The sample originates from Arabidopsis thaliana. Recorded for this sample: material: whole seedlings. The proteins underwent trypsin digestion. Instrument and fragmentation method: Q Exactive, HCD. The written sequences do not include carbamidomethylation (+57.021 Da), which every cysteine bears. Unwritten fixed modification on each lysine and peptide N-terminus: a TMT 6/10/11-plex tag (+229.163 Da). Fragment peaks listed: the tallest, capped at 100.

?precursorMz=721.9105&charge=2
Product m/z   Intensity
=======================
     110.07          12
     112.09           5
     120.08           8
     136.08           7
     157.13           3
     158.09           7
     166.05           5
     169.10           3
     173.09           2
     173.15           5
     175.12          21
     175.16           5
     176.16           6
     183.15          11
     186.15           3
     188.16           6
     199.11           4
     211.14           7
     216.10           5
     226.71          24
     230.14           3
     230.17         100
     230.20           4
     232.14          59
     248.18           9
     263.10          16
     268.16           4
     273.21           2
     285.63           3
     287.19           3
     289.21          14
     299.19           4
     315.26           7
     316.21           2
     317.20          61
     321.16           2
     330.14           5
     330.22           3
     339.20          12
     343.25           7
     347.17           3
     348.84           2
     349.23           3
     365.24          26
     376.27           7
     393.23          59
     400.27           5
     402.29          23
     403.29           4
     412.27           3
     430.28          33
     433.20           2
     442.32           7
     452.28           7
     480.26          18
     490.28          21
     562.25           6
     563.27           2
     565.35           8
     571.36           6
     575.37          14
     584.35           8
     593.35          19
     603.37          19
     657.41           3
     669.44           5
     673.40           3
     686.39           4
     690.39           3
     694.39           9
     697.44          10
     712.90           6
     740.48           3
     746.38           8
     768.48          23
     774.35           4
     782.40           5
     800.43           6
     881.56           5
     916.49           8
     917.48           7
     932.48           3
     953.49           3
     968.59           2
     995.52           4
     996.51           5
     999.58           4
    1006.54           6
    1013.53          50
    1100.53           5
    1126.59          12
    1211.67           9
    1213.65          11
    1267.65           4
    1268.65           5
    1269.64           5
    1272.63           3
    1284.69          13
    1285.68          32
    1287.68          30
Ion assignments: {"y1+ +R": 175.12, "y2+ +G": 232.14, "y3+ +D": 347.17, "y5+ +SQ": 562.25, "y7+ +AI": 746.38, "y9+ +GL": 916.49, "y10+ +P": 1013.53, "b1+ +S": 317.20, "b2+ +L": 430.28, "b4+ +PG": 584.35, "b5+ +L": 697.44, "b6+ +A": 768.48, "b7+ +I": 881.56, "b8+ +S": 968.59, "b10+ +QD": 1211.67, "y1-NH3+": 158.09, "y3-NH3+": 330.14, "y10-H2O+": 995.52, "y10-NH3+": 996.51, "b2-H2O+": 412.27, "a1+": 289.21, "a2+": 402.29, "a5+": 669.44, "a6+": 740.48, "parent-H2O++": 712.90, "internal-LPG": 268.16, "internal-PGLA": 339.20, "internal-PGLAI": 452.28, "immonium R-NH3": 112.09, "tag ion": 230.17, "a2+ 13C": 403.29, "y5+ 13C": 563.27}
Suggested sequence: SLPGLAISQDGR
Match confidence: 99%
Other possibilities: none in contention
Modified residues: only the fixed ones | Chemical formula: C59[13C]4H108N17[15N]O20 | Theoretical neutral mass: 1441.8092 Da | Mass error: -1.9 ppm | Intensity explained: 47% | Bonds covered: 11 of 11 | Residues the ladder does not order: none